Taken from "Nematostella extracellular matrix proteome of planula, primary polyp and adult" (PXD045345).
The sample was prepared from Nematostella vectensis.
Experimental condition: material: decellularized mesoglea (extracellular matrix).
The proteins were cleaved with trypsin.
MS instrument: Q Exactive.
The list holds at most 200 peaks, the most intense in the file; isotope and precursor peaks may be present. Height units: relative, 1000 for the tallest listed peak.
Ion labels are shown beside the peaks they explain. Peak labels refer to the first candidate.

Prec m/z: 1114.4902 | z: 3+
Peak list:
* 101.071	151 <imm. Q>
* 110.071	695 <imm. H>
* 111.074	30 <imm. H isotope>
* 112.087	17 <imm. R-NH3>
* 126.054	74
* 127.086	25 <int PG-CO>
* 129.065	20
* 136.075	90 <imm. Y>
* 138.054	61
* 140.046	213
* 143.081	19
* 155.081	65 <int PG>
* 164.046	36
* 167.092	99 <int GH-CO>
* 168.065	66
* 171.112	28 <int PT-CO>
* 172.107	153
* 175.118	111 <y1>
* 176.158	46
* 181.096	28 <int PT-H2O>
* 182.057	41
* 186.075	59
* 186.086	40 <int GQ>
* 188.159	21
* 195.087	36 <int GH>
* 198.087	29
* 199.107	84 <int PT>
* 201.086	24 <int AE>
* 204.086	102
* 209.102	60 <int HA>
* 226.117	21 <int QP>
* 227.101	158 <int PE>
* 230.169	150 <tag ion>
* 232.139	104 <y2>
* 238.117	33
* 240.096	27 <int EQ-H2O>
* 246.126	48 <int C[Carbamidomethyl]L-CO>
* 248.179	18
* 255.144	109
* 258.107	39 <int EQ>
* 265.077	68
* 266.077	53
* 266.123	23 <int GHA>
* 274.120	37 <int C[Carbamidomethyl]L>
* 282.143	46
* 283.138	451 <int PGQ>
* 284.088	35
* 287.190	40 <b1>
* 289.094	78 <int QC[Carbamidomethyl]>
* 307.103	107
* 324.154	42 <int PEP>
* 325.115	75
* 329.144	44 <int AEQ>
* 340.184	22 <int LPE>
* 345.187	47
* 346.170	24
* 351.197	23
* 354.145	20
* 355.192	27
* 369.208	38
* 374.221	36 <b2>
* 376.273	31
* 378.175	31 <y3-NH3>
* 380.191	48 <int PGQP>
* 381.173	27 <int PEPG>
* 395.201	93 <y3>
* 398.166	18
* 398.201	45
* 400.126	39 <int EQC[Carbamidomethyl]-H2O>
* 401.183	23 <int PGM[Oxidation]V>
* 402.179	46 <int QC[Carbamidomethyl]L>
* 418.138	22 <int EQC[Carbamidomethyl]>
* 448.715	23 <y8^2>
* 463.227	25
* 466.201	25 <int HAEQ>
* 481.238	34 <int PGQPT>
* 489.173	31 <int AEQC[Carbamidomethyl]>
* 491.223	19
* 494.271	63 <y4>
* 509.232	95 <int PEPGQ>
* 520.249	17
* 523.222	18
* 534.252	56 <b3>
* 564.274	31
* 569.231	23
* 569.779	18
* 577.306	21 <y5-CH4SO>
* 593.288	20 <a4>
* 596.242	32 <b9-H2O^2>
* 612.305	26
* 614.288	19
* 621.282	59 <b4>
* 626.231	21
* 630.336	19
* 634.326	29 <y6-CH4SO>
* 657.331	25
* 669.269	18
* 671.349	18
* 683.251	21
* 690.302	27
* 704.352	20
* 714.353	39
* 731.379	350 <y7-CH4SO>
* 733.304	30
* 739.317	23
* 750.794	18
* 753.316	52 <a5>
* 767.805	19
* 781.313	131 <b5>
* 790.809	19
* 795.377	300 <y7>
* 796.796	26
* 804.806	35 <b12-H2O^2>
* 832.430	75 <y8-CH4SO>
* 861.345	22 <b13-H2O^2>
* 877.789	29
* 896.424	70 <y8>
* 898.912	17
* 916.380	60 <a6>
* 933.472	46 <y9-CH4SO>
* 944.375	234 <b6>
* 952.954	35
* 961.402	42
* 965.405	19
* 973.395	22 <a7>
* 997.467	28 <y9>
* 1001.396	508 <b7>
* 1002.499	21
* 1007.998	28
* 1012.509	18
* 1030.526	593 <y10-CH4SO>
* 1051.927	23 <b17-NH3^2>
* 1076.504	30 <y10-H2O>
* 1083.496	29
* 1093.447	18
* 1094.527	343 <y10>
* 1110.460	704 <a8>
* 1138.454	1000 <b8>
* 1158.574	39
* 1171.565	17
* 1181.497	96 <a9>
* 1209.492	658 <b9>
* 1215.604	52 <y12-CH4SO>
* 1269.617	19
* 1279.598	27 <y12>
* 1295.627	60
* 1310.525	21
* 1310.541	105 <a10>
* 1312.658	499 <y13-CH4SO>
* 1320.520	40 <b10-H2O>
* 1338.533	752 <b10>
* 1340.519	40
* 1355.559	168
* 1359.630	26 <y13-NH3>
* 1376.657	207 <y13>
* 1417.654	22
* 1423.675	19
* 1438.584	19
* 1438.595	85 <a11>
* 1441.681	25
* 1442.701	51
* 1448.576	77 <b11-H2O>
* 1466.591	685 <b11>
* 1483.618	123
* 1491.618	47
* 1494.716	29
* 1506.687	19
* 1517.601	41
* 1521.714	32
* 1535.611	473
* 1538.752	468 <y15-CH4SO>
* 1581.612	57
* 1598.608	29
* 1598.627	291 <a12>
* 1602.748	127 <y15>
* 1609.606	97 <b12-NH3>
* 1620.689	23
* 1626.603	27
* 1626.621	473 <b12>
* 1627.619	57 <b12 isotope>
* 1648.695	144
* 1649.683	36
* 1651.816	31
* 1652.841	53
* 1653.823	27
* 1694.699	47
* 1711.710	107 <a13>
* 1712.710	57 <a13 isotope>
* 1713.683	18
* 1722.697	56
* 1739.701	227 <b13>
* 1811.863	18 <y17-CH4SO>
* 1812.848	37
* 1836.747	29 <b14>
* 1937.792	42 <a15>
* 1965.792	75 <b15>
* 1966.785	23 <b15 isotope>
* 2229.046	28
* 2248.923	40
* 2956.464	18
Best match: [TMT6plex]-GSC[Carbamidomethyl]SC[Carbamidomethyl]YGHAEQC[Carbamidomethyl]LPEPGQPTTPGM[Oxidation]VYGR, confident, 99%
Modifications: a TMT 6/10/11-plex tag on the N-terminus, carbamidomethylation on C3, carbamidomethylation on C5, carbamidomethylation on C12 and oxidation on M24
Molecular formula: C136[13C]4H214N39[15N]O47S4
Calculated mass: 3340.4572 Da
Precursor error: -2.5 ppm
Explained intensity: 75%
Protein's organism: Nematostella vectensis
Measured neutral mass: 3340.449 Da
Stretches of unproven order: G17-Q18, P22-M24